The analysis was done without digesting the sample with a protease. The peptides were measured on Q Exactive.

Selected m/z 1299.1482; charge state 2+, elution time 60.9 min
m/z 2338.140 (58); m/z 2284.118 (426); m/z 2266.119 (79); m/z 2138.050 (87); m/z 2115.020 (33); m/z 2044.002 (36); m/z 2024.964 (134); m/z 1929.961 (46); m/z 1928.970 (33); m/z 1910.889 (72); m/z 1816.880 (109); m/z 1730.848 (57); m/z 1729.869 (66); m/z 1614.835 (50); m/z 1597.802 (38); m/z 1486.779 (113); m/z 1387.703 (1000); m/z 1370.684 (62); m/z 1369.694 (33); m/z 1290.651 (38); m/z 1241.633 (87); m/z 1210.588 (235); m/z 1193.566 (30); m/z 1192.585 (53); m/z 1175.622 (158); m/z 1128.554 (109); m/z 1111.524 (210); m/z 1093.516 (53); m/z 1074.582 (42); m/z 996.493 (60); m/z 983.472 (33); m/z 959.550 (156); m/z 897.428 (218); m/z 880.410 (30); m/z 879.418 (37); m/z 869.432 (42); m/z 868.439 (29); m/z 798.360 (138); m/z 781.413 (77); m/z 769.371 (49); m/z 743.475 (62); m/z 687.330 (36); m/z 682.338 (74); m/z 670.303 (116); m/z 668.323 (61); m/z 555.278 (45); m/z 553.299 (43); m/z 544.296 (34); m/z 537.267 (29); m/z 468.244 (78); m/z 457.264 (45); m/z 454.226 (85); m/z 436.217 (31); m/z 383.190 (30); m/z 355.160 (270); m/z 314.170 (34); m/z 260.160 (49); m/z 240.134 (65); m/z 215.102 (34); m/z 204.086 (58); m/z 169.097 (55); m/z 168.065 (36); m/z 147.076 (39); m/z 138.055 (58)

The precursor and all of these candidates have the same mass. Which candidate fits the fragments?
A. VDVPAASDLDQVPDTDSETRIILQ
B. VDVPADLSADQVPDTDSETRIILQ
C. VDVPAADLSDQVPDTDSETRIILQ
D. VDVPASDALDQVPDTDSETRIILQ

Option C. Matching b and y ions: 20 for A, 19 for B, 24 for C and 19 for D.

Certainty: almost certain, 99%
Ion assignments:
m/z 147.076: y1
m/z 169.097: int(PA)
m/z 215.102: b2
m/z 240.134: int(PAA)
m/z 260.160: y2
m/z 314.170: b3
m/z 355.160: int(PAAD)
m/z 383.190: int(DVPA)
m/z 468.244: int(PAADL)
m/z 553.299: b6
m/z 555.278: int(PAADLS)
m/z 668.323: b7
m/z 743.475: y6
m/z 781.413: b8
m/z 868.439: b9
m/z 959.550: y8
m/z 983.472: b10
m/z 1074.582: y9
m/z 1093.516: b11-H2O
m/z 1111.524: b11
m/z 1175.622: y10
m/z 1192.585: b12-H2O
m/z 1193.566: b12-NH3
m/z 1210.588: b12
m/z 1290.651: y11
m/z 1369.694: y12-H2O
m/z 1370.684: y12-NH3
m/z 1387.703: y12
m/z 1486.779: y13
m/z 1597.802: y14-NH3
m/z 1614.835: y14
m/z 1729.869: y15
m/z 1816.880: y16
m/z 1929.961: y17
m/z 2266.119: y21-H2O
m/z 2284.118: y21
m/z 2338.140: b22